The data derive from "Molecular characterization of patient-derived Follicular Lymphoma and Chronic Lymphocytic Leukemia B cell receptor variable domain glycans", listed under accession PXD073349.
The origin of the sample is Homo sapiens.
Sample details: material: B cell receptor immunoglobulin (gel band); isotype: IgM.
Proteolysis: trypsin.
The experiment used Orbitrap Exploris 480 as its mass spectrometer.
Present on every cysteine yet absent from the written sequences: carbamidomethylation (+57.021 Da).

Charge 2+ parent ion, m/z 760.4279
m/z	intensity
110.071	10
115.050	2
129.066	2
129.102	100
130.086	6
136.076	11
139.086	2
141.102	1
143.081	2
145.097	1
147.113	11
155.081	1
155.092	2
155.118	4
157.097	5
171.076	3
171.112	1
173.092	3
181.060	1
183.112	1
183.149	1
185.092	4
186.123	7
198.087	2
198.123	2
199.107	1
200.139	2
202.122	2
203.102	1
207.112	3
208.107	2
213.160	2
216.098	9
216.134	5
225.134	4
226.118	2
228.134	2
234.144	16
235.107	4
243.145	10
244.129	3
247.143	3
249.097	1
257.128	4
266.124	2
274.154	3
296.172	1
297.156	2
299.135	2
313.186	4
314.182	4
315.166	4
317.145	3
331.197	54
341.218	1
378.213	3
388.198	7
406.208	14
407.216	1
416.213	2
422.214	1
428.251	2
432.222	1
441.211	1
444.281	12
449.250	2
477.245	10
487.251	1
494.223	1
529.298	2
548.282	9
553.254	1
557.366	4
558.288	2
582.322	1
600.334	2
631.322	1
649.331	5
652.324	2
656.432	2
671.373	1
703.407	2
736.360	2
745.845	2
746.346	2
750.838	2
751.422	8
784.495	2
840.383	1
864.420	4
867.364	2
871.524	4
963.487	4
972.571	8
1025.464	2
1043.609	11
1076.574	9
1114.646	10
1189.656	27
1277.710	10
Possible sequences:
1. GGKYAATSQVLLPSK (confidence 0.99)
Mods: none
Chemical formula: C68H114N18O21
Precursor mass error: +0.4 ppm
Intensity explained: 84%
Cleavages seen: 13 of 14
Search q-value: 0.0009
Stretches of unproven order: none
Peak annotations: 147.113 y1; 234.144 y2; 331.197 y3; 444.281 y4; 557.366 y5; 656.432 y6; 784.495 y7; 871.524 y8; 972.571 y9; 1043.609 y10; 1114.646 y11; 1277.710 y12; 703.407 y13(2+); 115.050 b2; 243.145 b3; 406.208 b4; 477.245 b5; 548.282 b6; 649.331 b7; 736.360 b8; 864.420 b9; 963.487 b10; 1076.574 b11; 1189.656 b12; 129.102 y1-H2O; 130.086 y1-NH3; 216.134 y2-H2O; 313.186 y3-H2O; 225.134 b3-H2O; 226.118 b3-NH3; 388.198 b4-H2O; 631.322 b7-H2O; 378.213 a4; 449.250 a5; 751.422 prec-H2O(2+); 143.081 int. AA; 145.097 int. AT-CO; 155.081 int. AT-H2O; 157.097 int. PS-CO; 173.092 int. AT; 185.092 int. PS; 186.123 int. GK; 198.087 int. SQ-H2O; 200.139 int. QV-CO; 207.112 int. YA-CO; 213.160 int. VL; 216.098 int. SQ; 228.134 int. QV; 235.107 int. YA; 244.129 int. AAT; 297.156 int. SQV-H2O; 299.135 int. TSQ-H2O; 315.166 int. SQV; 317.145 int. TSQ; 341.218 int. QVL; 416.213 int. TSQV; 428.251 int. SQVL; 136.076 imm(Y)